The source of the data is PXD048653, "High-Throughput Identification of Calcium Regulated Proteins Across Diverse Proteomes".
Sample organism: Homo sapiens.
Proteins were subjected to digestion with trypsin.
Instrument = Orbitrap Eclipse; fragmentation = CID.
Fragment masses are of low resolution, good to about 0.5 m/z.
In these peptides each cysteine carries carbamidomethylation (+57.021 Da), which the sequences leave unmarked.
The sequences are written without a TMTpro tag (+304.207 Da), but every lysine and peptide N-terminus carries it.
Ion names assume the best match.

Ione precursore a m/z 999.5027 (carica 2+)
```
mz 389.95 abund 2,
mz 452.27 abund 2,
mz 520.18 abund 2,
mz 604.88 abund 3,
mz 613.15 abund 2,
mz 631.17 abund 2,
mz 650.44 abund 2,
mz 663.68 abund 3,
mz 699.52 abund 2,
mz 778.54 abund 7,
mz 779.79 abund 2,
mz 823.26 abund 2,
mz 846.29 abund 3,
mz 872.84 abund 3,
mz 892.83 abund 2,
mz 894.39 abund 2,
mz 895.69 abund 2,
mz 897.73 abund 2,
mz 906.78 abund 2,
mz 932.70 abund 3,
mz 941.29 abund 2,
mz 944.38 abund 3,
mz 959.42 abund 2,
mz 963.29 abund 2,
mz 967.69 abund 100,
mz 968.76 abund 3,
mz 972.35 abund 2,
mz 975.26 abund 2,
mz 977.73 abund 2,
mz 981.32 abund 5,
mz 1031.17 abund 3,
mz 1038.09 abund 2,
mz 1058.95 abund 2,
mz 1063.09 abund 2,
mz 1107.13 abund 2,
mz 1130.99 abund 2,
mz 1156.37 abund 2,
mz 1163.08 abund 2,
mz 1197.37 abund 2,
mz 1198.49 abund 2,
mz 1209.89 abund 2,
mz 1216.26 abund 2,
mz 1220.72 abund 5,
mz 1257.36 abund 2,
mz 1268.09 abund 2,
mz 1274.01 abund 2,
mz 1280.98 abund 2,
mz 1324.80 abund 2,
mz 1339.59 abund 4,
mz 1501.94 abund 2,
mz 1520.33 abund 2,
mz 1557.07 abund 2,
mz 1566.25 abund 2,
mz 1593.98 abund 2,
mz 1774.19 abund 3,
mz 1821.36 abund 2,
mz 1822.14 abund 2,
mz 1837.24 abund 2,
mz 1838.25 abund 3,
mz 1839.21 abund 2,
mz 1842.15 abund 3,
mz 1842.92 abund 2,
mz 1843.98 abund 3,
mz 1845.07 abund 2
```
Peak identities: 1220.72 (y9); 663.68 (b3 +QTE); 778.54 (b4 +D)
Leading candidate: QTEDNM(ox)LFYTIFR - 90%
Modifications: oxidation on M6
Calculated monoisotopic mass: 1996.9889 Da
Error: +1.0 ppm
Share of listed intensity explained: 6%
Cleavages seen: 2 of 12
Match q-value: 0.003
From protein: Regulator of MON1-CCZ1 complex (RMC1, Q96DM3)
Protein positions: 602-614
Taxon: Homo sapiens
Observed mass: 1996.991 Da